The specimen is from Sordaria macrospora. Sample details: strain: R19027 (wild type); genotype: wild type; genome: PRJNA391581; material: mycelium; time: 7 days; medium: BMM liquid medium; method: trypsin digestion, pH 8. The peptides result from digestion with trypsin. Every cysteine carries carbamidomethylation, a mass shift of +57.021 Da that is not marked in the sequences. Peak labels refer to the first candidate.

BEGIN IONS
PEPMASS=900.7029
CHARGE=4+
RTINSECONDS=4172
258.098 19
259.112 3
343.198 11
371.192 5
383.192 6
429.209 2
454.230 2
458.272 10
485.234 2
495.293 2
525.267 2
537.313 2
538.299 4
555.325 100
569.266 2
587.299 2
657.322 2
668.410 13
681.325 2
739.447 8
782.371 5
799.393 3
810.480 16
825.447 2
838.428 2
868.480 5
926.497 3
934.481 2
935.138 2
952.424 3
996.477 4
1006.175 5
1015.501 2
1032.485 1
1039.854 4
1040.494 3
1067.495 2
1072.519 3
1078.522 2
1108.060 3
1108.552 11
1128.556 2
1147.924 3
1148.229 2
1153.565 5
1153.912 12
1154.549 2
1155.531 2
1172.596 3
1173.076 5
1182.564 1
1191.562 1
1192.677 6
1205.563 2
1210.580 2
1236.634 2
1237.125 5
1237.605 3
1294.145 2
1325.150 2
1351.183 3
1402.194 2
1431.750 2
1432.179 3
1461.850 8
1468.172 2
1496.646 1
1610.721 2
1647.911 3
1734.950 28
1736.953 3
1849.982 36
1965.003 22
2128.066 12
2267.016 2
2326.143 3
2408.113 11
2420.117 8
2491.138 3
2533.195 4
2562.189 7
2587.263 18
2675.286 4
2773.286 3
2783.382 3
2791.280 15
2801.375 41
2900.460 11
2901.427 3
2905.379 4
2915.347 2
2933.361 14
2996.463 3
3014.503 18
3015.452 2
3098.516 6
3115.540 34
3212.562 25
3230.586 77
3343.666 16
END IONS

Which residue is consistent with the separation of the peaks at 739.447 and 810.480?
They sit 71.033 apart, and that matches alanine (A) (residue mass 71.037).

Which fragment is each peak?
ion	m/z
a4	343.198
b4	371.192
internal-PGLD	383.192
internal-NTNV	429.209
internal-PGLDA	454.230
y4	458.272
b5	485.234
internal-PGLDAA	525.267
y5-H2O	537.313
y5-NH3	538.299
y5	555.325
b6-NH3	569.266
y6	668.410
y7	739.447
b8-NH3	782.371
b8	799.393
y8	810.480
y26(3+)	934.481
y21(2+)	1108.060
b11	1128.556
y12	1192.677
y23(2+)	1236.634
y23(2+)+i	1237.125
y24(2+)	1294.145
y14	1461.850
y16	1647.911
y17	1734.950
y18	1849.982
y19	1965.003
y20	2128.066
y22-H2O	2326.143
b22	2408.113
b24	2562.189
y24	2587.263
b25	2675.286
b26-NH3	2773.286
y26-H2O	2783.382
y26	2801.375
y27	2900.460
b28-NH3	2915.347
y28-H2O	2996.463
y28	3014.503
y29-NH3	3098.516
y29	3115.540
y30-NH3	3212.562

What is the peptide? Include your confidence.
1. AADINTNVTLDKESYDN[Deamidated]SADRIPGLDAALPPVSR	90%

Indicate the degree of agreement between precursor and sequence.
Referenced to the computed m/z of 900.7011, the error is +2.1 ppm.

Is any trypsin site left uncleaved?
Yes, 2: after K12 and R21.

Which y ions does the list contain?
y4, y5, y6, y7, y8, y12, y14, y16, y17, y18, y19, y20, y21, y23, y24, y26, y27, y28 and y29.

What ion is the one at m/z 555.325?
m/z 555.325 corresponds to y5, i.e. the last 5 residues (PPVSR), charge 1+.